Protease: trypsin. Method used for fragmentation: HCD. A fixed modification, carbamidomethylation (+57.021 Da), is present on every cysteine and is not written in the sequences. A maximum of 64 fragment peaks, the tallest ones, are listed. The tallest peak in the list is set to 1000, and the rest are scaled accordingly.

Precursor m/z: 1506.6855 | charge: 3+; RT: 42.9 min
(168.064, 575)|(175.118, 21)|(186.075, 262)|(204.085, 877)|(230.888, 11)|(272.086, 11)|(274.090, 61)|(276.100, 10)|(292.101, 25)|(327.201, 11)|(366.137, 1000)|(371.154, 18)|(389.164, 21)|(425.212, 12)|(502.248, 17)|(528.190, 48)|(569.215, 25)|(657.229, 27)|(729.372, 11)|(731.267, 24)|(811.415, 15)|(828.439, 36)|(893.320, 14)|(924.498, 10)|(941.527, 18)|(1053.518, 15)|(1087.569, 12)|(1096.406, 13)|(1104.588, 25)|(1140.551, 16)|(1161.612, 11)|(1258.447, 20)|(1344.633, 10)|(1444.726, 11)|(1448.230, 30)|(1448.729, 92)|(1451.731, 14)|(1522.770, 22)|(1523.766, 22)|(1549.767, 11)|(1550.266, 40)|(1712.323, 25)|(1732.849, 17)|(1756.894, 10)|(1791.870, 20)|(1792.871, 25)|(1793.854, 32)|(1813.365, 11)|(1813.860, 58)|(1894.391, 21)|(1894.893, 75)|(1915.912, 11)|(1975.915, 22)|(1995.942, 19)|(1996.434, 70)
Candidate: SDSVILNVLYGPDAPTISPLNTSYR plus an N-glycan near 1826 Da; its composition is open [0.90]
Interpreted peaks:
mz,ion
175.12,y1
425.21,y3
389.16,b4
502.25,b5
729.37,b7
828.44,b8
941.53,b9
1104.59,b10
1161.61,b11
1444.73,b14
272.09,b3-18
371.15,b4-18
811.42,b8-17
924.50,b9-17
1087.57,b10-17
1523.77,b15-18
168.06,HexNAc-2H2O
186.08,HexNAc-H2O
204.09,HexNAc
366.14,HexHexNAc
528.19,Hex2HexNAc
1448.23,Y1^2
1549.77,Y2^2
327.20,int. LNV
1448.73,Y1^2 iso1